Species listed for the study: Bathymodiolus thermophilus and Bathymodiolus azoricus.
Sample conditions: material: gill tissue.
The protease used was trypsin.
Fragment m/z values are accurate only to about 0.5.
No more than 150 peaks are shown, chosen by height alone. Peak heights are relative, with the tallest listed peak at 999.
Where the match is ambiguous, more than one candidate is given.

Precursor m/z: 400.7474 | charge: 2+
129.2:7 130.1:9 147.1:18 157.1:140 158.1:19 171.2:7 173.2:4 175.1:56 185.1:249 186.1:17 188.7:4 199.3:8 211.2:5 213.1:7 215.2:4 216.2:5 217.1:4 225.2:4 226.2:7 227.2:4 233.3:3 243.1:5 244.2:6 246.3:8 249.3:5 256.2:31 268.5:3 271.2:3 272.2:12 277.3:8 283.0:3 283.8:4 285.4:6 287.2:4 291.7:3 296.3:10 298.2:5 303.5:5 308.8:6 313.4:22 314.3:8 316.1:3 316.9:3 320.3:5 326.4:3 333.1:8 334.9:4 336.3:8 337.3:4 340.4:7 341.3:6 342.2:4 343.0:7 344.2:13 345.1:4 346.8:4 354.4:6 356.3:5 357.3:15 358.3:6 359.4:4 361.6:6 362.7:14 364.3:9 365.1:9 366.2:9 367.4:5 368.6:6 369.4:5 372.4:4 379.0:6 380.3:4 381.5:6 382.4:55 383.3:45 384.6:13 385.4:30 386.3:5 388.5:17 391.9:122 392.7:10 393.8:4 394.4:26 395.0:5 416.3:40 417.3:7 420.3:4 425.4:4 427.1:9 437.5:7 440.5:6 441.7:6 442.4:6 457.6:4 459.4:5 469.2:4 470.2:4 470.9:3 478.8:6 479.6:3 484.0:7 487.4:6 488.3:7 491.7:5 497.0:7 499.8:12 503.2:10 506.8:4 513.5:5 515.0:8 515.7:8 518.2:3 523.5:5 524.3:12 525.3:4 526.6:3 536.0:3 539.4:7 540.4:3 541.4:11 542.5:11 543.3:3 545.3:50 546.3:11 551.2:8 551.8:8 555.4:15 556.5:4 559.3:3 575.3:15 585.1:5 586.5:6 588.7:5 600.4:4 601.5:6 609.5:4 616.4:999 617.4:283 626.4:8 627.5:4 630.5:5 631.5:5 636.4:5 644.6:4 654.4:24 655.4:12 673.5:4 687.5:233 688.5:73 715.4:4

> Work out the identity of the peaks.
- y4, 416.3
- y5, 545.3
- y6, 616.4
- y7, 687.5
- b2, 185.1
- b3, 256.2
- b4, 385.4
- b7, 654.4
- a2, 157.1
- prec-H2O++, 391.9
- b4 isotope, 386.3
- y4 isotope, 417.3
- y5 isotope, 546.3
- y6 isotope, 617.4
- b7 isotope, 655.4
- y7 isotope, 688.5

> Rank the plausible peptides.
1) IAAEGLVK - 0.98

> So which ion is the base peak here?
Ion: y6. m/z: 616.4. Corresponds to the last 6 residues (AEGLVK), charge 1+.

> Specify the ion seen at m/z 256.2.
mz=256.2; ion=b3; description=the first 3 residues (IAA), charge 1+

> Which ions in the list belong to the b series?
b2, b3, b4 and b7.